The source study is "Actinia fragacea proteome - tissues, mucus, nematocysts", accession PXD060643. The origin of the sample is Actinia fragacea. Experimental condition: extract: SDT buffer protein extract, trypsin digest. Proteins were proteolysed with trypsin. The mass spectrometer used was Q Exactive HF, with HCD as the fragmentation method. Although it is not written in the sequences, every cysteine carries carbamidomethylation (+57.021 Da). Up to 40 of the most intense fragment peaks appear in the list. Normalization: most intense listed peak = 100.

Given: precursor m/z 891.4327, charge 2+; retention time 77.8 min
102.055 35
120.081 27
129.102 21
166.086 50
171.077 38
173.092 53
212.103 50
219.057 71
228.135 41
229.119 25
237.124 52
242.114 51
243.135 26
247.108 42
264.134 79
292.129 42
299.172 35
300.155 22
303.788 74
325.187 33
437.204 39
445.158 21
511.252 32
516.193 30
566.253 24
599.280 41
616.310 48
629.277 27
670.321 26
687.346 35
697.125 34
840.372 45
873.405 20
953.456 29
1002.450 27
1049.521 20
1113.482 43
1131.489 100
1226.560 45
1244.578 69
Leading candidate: QYPNIADAEELLSTAF - almost certain
Elemental formula: C80H120N18O28
Mass error: -0.6 ppm
Matched intensity: 65%
Backbone bonds with an ion: 9 of 15
Measured neutral mass: 1780.851 Da
Termini: one end was not made by the enzyme
Residues the ladder does not order: Q1-Y2, P3-I5, D7-A8, L12-T14
Peak labels: imm. E 102.055; imm. F 120.081; y1 166.086; TA internal 173.092; PN internal 212.103; NI internal 228.135; y2 237.124; EL internal 243.135; a2 264.134; b2 292.129; NIA internal 299.172; IAD internal 300.155; PNI internal 325.187; DAEE internal 445.158; PNIAD internal 511.252; b5-NH3 599.280; b5 616.310; b6-NH3 670.321; b6 687.346; b8 873.405; b9 1002.450; b10-H2O 1113.482; b10 1131.489; b11-H2O 1226.560; b11 1244.578